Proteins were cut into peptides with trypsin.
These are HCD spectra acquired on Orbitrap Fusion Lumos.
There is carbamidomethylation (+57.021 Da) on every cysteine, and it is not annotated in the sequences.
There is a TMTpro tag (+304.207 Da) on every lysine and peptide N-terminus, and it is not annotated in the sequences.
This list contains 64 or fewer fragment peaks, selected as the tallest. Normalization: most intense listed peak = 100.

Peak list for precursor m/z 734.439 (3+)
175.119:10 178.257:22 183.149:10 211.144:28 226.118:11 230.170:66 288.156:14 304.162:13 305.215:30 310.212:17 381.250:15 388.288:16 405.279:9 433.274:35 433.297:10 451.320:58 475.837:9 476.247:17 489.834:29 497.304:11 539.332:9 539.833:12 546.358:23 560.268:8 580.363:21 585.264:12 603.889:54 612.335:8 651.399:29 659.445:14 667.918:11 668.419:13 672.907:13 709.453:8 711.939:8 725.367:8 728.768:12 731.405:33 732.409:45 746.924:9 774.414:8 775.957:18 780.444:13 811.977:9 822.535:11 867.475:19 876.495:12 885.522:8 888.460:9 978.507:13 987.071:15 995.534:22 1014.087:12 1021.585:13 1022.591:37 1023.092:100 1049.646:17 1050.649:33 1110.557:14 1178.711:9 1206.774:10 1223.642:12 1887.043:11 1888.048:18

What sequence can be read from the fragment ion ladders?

Taking the precursor at m/z 734.439 with its charge of 3+, we get a neutral mass of 2200.295 Da.

y ions read from the C-terminal end; the starting point is water plus a proton (19.018):
y1 451.320: +432.302 = K(+304.21)
y2 580.363: +129.043 = E
y3 651.399: +71.036 = A
y4 780.444: +129.045 = E
y5 867.475: +87.031 = S
y6 995.534: +128.059 = Q
y7 1110.557: +115.023 = D
y8 1223.642: +113.085 = L/I
Gap from the last y ion to MH+: 977.66 = an open gap

b-ion ladder, read starting at the N-terminus, from a single proton (1.007):
b1 433.274: +432.267 = Q with the terminal +304.21
b 1206.774: +773.500 = an open gap

Joining the ladders at b 433.274 and y 1223.642: 545.39 = possibly K(+304.21) + L/I (order not shown)

From these steps alone: Q<545.39>LDQSEAEK. L is written for L/I.

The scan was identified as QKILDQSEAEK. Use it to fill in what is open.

545.39: K[TMTpro]I, 545.386 by calculation
Total: 2200.288 Da calculated, 2200.295 Da from the precursor.

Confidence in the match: confident, 98%
Ion assignments: cleaved tag (305.215), a1+ (405.279), b1+ (433.274), y1+ (451.320), b3++ (489.834), y2+ (580.363), b5++ (603.889), y3+ (651.399), b6++ (667.918), b6++ 13C (668.419), prec-NH3+++ (728.768), b8++ (775.957), y4+ (780.444), y5+ (867.475), y6-NH3+ (978.507), y6+ (995.534), y7+ (1110.557), b5+ (1206.774), y8+ (1223.642)